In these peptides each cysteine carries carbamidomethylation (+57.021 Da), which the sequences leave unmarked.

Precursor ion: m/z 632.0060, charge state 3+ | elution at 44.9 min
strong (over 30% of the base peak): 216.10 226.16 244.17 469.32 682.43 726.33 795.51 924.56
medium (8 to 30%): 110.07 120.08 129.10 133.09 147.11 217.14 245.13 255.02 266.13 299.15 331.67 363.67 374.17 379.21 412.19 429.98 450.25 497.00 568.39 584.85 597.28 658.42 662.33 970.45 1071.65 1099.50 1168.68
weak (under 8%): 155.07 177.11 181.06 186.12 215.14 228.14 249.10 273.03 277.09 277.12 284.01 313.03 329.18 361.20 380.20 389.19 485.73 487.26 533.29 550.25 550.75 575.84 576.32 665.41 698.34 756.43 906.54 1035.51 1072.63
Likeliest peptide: HQIAM[Oxidation]EPFEINVPKPK, 99%
Modifications: oxidation on M5 | Monoisotopic mass: 1892.9819 Da | Error: +7.6 ppm | Cleavages seen: 13 of 15 | Order not shown by the fragments: H1-Q2, P13-K14
Annotated peaks: {"110.07": "immonium H", "120.08": "immonium F", "129.10": "y1-H2O", "147.11": "y1", "217.14": "int. PF-CO", "226.16": "y2-H2O", "228.14": "int. IN", "244.17": "y2", "245.13": "int. PF", "249.10": "b2-NH3", "266.13": "b2", "277.09": "int. M[Oxidation]E", "277.12": "int. FE", "299.15": "b5++", "361.20": "b3-H2O", "363.67": "b6++", "374.17": "int. EPF", "379.21": "b3", "412.19": "b7++", "450.25": "b4", "469.32": "y4", "485.73": "b8++", "487.26": "int. PFEI", "533.29": "b5-CH4SO", "550.25": "b9++", "550.75": "b9++ M+1", "568.39": "y5", "575.84": "y10-H2O++", "584.85": "y10++", "597.28": "b5", "662.33": "b6-CH4SO", "665.41": "y6-NH3", "682.43": "y6", "698.34": "a6", "726.33": "b6", "795.51": "y7", "906.54": "y8-H2O", "924.56": "y8", "970.45": "b8", "1099.50": "b9", "1168.68": "y10"}

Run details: Species sampled: Homo sapiens. Method used for fragmentation: HCD.